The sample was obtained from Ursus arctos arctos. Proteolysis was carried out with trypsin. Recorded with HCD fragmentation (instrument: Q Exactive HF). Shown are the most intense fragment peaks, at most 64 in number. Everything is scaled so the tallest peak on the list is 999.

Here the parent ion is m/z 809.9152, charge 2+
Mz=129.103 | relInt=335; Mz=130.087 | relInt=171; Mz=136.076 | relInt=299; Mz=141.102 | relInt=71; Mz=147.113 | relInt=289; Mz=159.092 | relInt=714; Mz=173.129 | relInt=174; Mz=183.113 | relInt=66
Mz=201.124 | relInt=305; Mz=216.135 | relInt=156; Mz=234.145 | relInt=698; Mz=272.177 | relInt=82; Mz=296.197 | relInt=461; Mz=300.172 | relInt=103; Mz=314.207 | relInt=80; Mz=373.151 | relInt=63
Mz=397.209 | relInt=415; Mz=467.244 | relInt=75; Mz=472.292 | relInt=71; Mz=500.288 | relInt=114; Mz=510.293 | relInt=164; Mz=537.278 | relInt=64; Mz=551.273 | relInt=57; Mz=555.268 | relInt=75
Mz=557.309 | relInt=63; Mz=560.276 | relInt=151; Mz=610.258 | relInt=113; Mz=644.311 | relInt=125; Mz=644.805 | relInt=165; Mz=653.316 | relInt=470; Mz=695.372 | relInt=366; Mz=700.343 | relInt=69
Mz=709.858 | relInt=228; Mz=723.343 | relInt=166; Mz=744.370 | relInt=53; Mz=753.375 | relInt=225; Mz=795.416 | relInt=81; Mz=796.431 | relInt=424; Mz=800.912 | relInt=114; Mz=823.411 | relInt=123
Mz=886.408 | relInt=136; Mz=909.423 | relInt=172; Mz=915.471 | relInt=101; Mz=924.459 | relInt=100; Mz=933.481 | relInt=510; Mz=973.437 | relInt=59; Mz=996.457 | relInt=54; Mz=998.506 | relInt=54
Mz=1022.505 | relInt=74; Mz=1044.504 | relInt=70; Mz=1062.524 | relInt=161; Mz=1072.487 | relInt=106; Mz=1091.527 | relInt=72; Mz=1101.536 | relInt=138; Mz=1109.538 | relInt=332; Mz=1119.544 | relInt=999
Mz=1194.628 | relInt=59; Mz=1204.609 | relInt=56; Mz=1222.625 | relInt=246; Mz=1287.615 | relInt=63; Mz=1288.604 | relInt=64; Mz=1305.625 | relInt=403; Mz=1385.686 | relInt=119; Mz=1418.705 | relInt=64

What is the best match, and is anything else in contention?
- LSLWGEHTGQLYSK	99%

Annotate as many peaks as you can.
y1-H2O = 129.10 | y1-NH3 = 130.09 | Y immonium = 136.08 | y1 = 147.11 | W immonium = 159.09 | a2 = 173.13 | b2-H2O = 183.11 | b2 = 201.12 | y2-H2O = 216.14 | y2 = 234.15 | internal-LW-CO = 272.18 | b3-H2O = 296.20 | internal-LW = 300.17 | b3 = 314.21 | internal-WGE = 373.15 | y3 = 397.21 | y8++ = 467.24 | a4 = 472.29 | b4 = 500.29 | y4 = 510.29 | y10-H2O++ = 551.27 | b10++ = 555.27 | b5 = 557.31 | y10++ = 560.28 | y11-H2O++ = 644.31 | y11-NH3++ = 644.81 | y11++ = 653.32 | y6 = 695.37 | y12++ = 709.86 | y13-H2O++ = 744.37 | y13++ = 753.38 | a7 = 795.42 | prec-H2O++ = 800.91 | b7 = 823.41 | y8-H2O = 915.47 | b8 = 924.46 | y8 = 933.48 | y9-H2O = 1044.50 | y9 = 1062.52 | b10-H2O = 1091.53 | y10-H2O = 1101.54 | b10 = 1109.54 | y10 = 1119.54 | a11 = 1194.63 | b11-H2O = 1204.61 | b11 = 1222.63 | y11-H2O = 1287.62 | y11-NH3 = 1288.60 | y11 = 1305.63 | b12 = 1385.69 | y12 = 1418.71

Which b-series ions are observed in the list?
b2, b3, b4, b5, b7, b8, b10, b11 and b12.